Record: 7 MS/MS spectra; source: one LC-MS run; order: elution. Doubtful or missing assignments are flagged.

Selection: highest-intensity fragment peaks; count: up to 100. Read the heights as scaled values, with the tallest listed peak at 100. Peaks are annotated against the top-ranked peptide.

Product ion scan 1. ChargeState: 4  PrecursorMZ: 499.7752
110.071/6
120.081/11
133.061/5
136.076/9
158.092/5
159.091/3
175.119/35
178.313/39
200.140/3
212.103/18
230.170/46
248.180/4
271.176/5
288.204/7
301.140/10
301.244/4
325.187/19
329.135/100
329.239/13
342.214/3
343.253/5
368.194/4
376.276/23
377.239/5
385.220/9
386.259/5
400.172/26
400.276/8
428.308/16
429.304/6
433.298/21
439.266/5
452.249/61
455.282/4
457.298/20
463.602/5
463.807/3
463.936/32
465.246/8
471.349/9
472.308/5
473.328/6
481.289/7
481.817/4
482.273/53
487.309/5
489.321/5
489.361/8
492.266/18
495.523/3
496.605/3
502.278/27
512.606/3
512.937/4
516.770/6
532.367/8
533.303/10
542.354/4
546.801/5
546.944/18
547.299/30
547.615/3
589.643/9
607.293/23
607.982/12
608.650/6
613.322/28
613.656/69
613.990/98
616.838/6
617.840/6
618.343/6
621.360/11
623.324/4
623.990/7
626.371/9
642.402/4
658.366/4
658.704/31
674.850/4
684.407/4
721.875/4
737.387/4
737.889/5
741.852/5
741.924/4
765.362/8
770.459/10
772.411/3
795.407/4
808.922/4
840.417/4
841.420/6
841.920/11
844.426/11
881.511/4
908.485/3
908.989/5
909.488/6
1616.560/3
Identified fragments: 376.276: y(1) +K[+229.1629]; 433.298: y(2) +G; 532.367: y(3) +V; 881.511: y(5) +WY; 516.770: y(6)^2+ +E[+21.9819]; 463.936: y(7)^3+ +K[+229.1629]; 502.278: y(8)^3+ +D; 377.239: b(1) +[+229.1629]-F; 492.266: b(2) +D; 607.293: b(3) +D; 495.523: precursor-NH3^4+; 120.081: Imm-F; 136.076: Imm-Y; 159.091: Imm-W; 230.170: whole tag
Candidate peptides:
#1 [+229.1629]-FDDK[+229.1629]EWYVGK[+229.1629] plus a sodium ion in place of a proton (+21.982 Da), site not determined	40%
Neutral mass: 1995.072 Da

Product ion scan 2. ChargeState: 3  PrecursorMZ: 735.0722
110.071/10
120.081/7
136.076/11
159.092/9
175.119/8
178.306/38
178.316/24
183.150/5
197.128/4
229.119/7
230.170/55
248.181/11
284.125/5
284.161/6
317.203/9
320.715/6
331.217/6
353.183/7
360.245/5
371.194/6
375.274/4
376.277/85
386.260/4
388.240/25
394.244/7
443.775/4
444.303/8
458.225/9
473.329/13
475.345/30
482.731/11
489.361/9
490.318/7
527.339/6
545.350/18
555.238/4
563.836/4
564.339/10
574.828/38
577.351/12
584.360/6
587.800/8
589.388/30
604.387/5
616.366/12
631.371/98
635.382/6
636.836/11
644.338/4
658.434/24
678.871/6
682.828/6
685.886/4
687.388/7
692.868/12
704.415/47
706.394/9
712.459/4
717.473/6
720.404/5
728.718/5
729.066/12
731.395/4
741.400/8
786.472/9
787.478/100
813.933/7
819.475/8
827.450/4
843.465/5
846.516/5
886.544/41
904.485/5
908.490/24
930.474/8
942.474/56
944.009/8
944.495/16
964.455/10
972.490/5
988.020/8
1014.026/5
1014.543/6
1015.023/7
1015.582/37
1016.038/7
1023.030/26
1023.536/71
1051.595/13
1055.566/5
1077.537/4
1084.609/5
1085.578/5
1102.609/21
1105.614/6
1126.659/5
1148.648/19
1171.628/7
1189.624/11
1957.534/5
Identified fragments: nothing assigned
Candidate peptides: unidentified
Neutral mass: 2202.195 Da

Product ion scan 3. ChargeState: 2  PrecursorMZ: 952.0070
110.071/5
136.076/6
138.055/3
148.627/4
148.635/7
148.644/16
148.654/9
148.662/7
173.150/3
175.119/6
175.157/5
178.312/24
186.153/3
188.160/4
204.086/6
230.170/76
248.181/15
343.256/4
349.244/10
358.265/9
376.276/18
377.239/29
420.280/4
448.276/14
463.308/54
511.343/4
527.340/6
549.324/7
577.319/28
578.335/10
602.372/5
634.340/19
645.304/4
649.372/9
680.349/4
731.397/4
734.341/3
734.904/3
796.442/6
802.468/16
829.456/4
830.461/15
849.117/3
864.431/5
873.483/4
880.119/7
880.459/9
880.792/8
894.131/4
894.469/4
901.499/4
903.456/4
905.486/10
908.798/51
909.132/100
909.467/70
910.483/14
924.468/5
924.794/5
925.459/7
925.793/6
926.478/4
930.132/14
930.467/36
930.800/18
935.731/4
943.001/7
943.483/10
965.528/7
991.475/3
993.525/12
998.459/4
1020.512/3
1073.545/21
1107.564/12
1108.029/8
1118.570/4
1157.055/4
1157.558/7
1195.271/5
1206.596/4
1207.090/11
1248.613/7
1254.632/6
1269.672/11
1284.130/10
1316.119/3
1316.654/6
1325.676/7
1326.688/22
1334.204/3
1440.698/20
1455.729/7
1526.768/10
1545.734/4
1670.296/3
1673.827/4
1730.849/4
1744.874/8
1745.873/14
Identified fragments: 376.276: y(1) +K[+229.1629]; 463.308: y(2) +S; 578.335: y(3) +D; 649.372: y(4) +A; 796.442: y(5) +F; 910.483: y(6) +N; 1073.545: y(7) +Y; 1269.672: y(9) +PV; 1326.688: y(10) +G; 1455.729: y(11) +E; 1526.768: y(12) +A; 377.239: b(1) +[+229.1629]-F; 448.276: b(2) +A; 577.319: b(3) +E; 634.340: b(4) +G; 731.397: b(5) +P; 830.461: b(6) +V; 993.525: b(7) +Y; 1107.564: b(8) +N; 1254.632: b(9) +F; 1325.676: b(10) +A; 1440.698: b(11) +D; 358.265: y(1)-H2O; 349.244: a(1); 420.280: a(2); 549.324: a(3); 802.468: a(6); 965.528: a(7); 943.001: precursor-H2O^2+; 943.483: precursor-NH3^2+; 136.076: Imm-Y; 230.170: whole tag
Candidate peptides:
#1 [+229.1629]-FAEGPVYNFADSK[+229.1629]	99%
Elemental formula: C83[13C]8H133N17[15N]2O25
Cleavages seen: 12 of 12
Neutral mass: 1901.999 Da

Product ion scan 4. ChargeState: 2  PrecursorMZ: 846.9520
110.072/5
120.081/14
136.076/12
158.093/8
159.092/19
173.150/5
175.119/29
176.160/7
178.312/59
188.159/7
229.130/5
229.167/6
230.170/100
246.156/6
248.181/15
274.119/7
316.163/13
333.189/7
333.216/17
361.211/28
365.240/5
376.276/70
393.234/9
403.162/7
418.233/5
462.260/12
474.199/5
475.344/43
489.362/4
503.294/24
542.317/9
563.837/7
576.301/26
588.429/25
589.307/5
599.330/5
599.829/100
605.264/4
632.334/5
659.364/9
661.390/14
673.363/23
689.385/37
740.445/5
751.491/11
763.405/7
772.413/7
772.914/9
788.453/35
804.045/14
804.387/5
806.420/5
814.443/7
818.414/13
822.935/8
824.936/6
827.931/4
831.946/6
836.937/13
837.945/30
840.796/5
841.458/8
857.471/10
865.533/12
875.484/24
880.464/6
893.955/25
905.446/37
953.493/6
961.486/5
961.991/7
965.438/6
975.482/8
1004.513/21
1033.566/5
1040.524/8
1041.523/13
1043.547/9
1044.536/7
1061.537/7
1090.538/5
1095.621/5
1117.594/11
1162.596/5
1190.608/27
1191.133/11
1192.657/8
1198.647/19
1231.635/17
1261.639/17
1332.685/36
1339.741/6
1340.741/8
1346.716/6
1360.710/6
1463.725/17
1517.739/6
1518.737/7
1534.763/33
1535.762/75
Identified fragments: 175.119: y(1) +R; 246.156: y(2) +A; 333.189: y(3) +S; 503.294: y(5) +AV; 632.334: y(6) +E; 818.414: y(7) +W; 905.446: y(8) +S; 1004.513: y(9) +V; 1117.594: y(10) +L; 1231.635: y(11) +N; 1332.685: y(12) +T; 361.211: b(1) +[+229.1629]-M; 462.260: b(2) +T; 576.301: b(3) +N; 689.385: b(4) +L; 788.453: b(5) +V; 875.484: b(6) +S; 1190.608: b(8) +WE; 1261.639: b(9) +A; 1360.710: b(10) +V; 158.093: y(1)-NH3; 229.130: y(2)-NH3; 316.163: y(3)-NH3; 857.471: b(6)-H2O; 1043.547: b(7)-H2O; 1044.536: b(7)-NH3; 333.216: a(1); 661.390: a(4); 837.945: precursor-H2O^2+; 403.162: internal SWE; 474.199: internal SWEA; 159.092: Imm-W; 230.170: whole tag
Candidate peptides:
#1 [+229.1629]-MTNLVSWEAVSAR	99%
Elemental formula: C71[13C]4H122N19[15N]O22S
Cleavages seen: 12 of 12
Neutral mass: 1691.889 Da

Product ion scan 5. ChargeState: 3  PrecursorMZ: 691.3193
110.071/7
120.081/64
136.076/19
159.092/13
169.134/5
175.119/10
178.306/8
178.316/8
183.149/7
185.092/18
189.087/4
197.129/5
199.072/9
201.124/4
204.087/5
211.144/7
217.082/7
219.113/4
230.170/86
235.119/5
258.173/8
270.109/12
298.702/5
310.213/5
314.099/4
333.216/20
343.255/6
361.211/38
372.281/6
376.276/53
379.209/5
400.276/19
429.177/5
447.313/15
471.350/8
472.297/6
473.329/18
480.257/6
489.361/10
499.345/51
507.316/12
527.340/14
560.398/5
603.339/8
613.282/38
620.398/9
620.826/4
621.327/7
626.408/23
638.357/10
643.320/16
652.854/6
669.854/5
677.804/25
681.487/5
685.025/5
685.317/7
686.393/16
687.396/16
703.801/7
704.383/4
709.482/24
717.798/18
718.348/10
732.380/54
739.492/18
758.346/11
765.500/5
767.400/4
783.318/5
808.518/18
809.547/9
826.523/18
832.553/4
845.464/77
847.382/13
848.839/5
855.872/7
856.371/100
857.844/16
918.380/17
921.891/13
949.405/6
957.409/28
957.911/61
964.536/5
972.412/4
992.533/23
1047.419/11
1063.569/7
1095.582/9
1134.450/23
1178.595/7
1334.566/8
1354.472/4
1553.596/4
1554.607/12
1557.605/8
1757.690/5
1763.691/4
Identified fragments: 376.276: y(1) +K[+229.1629]; 507.316: y(2) +M; 638.357: y(3) +M; 613.282: y(7)^2+; 677.804: y(8)^2+ +E; 856.371: y(11)^2+ +PME; 361.211: b(1) +[+229.1629]-M; 718.348: b(4) +PME; 847.382: b(5) +E; 621.327: y(3)-NH3; 333.216: a(1); 685.317: precursor-H2O^3+; 136.076: Imm-Y; 159.092: Imm-W; 230.170: whole tag
Candidate peptides:
#1 [+229.1629]-MPMEESYWEMMK[+229.1629] + a sodium ion in place of a proton (+21.982 Da) (site open)	90%
Neutral mass: 2070.936 Da

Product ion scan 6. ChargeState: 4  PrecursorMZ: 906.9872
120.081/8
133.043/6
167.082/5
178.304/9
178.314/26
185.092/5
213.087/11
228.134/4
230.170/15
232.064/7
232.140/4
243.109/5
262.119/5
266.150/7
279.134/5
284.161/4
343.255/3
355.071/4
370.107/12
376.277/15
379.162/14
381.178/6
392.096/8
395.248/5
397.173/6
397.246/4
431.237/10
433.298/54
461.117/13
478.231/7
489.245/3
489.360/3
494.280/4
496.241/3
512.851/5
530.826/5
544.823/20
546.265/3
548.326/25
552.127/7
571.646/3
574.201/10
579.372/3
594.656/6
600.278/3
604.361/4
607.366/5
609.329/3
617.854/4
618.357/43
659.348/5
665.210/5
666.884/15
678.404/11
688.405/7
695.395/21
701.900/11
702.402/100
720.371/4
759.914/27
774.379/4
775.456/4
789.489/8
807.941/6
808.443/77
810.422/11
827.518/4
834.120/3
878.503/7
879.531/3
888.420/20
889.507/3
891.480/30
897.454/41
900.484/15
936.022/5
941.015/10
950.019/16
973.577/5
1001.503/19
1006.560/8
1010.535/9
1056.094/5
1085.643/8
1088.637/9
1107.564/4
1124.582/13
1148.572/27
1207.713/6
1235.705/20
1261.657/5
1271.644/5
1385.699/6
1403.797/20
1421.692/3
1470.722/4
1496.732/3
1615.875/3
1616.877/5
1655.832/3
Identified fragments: 376.277: y(1) +K[+229.1629]; 433.298: y(2) +G; 548.326: y(3) +N[+0.9840]; 695.395: y(4) +F; 810.422: y(5) +D; 897.454: y(6) +S; 1010.535: y(7) +I; 1124.582: y(8) +N; 1271.644: y(9) +F; 1385.699: y(10) +N; 789.489: b(3) +[+229.1629]-K[+229.1629]SD; 395.248: b(3)^2+; 1088.637: b(6) +LGE; 544.823: b(6)^2+; 1235.705: b(7) +F; 618.357: b(7)^2+; 666.884: b(8)^2+ +P; 1403.797: b(9) +A; 702.402: b(9)^2+; 1615.875: b(11) +PD; 808.443: b(11)^2+; 900.484: b(13)^2+ +PS; 950.019: b(14)^2+ +V; 1006.560: b(15)^2+ +L; 1056.094: b(16)^2+ +V; 266.150: y(3)-NH3^2+; 1107.564: y(8)-NH3; 1496.732: y(11)-NH3; 891.480: b(13)-H2O^2+; 941.015: b(14)-H2O^2+; 1207.713: a(7); 167.082: internal PS-H2O; 185.092: internal PS; 213.087: internal PD; 228.134: internal VQ; 243.109: internal QN; 262.119: internal NF; 284.161: internal PSV; 381.178: internal PAPD; 397.173: internal PDPS; 397.246: internal PSVL; 478.231: internal PAPDP; 489.245: internal VQNF; 496.241: internal PDPSV; 609.329: internal PDPSVL; 120.081: Imm-F; 230.170: whole tag; 1616.877: b(11) M+1
Candidate peptides:
#1 [+229.1629]-K[+229.1629]SDLGEFPAPDPSVLVQNFNISDFN[+0.9840]GK[+229.1629] via the M+1 peak	90%
Elemental formula: C156[13C]12H258N35[15N]3O50
Cleavages seen: 20 of 26
Neutral mass: 3623.920 Da (M+1 peak)

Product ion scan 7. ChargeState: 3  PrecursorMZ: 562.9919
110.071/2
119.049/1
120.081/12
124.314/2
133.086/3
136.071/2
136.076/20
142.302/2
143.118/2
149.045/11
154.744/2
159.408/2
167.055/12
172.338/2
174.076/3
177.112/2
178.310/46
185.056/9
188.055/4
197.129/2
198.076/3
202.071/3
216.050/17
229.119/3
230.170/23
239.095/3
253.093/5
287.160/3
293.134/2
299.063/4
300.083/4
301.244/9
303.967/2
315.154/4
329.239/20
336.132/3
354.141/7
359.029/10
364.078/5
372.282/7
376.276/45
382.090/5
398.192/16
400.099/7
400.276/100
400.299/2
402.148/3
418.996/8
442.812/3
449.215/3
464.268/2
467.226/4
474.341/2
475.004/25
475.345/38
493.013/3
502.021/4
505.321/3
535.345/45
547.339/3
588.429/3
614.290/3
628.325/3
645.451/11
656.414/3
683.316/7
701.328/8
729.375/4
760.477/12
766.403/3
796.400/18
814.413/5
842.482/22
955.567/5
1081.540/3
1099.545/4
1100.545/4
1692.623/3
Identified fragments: 376.276: y(1) +K[+229.1629]; 475.345: y(2) +V; 588.429: y(3) +L; 645.451: y(4) +G; 760.477: y(5) +D; 253.093: b(2) +DH; 354.141: b(3) +T; 467.226: b(4) +I; 614.290: b(5) +F; 701.328: b(6) +S; 814.413: b(7) +L; 1099.545: b(10) +IDG; 336.132: b(3)-H2O; 449.215: b(4)-H2O; 683.316: b(6)-H2O; 796.400: b(7)-H2O; 1081.540: b(10)-H2O; 110.071: Imm-H; 120.081: Imm-F; 230.170: whole tag; 1100.545: b(10) M+1
Candidate peptides:
#1 DHTIFSLIDGLVK[+229.1629]	99%
Elemental formula: C75[13C]4H128N17[15N]O22
Cleavages seen: 11 of 12
Neutral mass: 1685.954 Da

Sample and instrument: Sample species: Arabidopsis thaliana. Experimental condition: strain: Col-4; material: seedlings; genotype: wild type; medium: half-strength Murashige and Skoog, 1% sucrose, agar; fraction: 5. enzyme=trypsin. Acquisition details: instrument Orbitrap Fusion Lumos, fragmentation HCD.